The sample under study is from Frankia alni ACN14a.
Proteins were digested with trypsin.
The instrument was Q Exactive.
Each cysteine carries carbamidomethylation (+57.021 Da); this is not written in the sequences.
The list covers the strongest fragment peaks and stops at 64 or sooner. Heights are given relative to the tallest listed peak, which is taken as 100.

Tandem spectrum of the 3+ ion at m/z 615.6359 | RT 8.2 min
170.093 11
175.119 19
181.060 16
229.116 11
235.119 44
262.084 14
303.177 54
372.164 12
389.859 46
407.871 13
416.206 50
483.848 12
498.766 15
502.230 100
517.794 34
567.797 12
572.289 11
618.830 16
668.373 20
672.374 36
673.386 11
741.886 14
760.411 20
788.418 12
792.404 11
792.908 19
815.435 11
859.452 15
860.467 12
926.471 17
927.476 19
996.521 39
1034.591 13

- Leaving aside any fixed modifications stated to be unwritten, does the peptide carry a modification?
  The answer is yes: oxidation on M2 and oxidation on M4.

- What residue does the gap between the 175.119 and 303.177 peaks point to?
  The spacing comes out at 128.058. That corresponds to glutamine (Q), residue mass 128.059.

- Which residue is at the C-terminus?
  Arginine, written R.

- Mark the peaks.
  175.119	y1 +R
303.177	y2 +Q
672.374	y6
1034.591	y9 +PHK
517.794	y9++
618.830	y11++ +MA
668.373	y12++ +V
741.886	y13++ +M(ox)
792.404	y14++ +T
262.084	b2 +NM(ox)
760.411	y14-CH4SO++
792.908	y14++ 13C

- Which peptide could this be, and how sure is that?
  1. NM(ox)TM(ox)VMAPHKGSKPQR (prob. 98%)

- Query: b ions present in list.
  b2.

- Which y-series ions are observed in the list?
  y1, y2, y6, y9, y11, y12, y13 and y14.

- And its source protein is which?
  Translation initiation factor IF-3 (infC, Q0RF98), residues 124 to 139.

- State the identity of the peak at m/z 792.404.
  The ion observed at m/z 792.404 is y14++. It represents the last 14 residues (TMVMAPHKGSKPQR), charge 2+.